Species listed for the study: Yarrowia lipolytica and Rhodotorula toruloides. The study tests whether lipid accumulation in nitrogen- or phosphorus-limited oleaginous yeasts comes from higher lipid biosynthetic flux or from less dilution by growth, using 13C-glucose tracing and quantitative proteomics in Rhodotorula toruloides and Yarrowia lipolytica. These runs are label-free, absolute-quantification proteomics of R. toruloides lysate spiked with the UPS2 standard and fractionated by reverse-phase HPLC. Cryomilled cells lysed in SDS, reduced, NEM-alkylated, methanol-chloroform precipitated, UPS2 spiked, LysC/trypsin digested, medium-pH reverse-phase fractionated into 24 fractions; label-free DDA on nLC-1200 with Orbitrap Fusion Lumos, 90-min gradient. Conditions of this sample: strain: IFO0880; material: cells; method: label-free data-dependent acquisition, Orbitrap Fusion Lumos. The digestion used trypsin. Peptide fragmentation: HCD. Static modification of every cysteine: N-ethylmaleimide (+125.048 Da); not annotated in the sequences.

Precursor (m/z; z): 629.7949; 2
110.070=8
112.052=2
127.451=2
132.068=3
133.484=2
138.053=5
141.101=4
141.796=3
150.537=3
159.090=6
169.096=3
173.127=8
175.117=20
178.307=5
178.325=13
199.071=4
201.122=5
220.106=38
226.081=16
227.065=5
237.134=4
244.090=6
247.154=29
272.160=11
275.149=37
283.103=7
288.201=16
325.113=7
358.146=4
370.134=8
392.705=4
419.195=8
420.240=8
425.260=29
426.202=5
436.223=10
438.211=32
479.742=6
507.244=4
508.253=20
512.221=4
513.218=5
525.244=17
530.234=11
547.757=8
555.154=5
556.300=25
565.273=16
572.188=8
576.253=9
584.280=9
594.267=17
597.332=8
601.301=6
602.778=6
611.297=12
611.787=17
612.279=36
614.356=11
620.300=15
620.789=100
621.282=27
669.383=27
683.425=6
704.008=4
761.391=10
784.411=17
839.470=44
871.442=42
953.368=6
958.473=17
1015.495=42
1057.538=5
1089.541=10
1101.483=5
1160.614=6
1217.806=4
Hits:
  ENGSSDLMHLR (confidence 99%)
Mods: none | Monoisotopic mass: 1257.5772 Da | Error: -1.5 ppm | Bond coverage: 10 of 10
Ion assignments: Imm-H = 110.070, y1 = 175.117, b2-H2O = 226.081, b2-NH3 = 227.065, b2 = 244.090, b3-H2O = 283.103, y2 = 288.201, b4-H2O = 370.134, y6^2+ = 392.705, y3 = 425.260, y7^2+ = 436.223, y8^2+ = 479.742, y9^2+ = 508.253, y4 = 556.300, y10^2+ = 565.273, b6-H2O = 572.188, parent-H2O^2+ = 620.789, parent-NH3^2+ = 621.282, y5 = 669.383, y6 = 784.411, y7 = 871.442, b9-H2O = 953.368, y8 = 958.473, y9 = 1015.495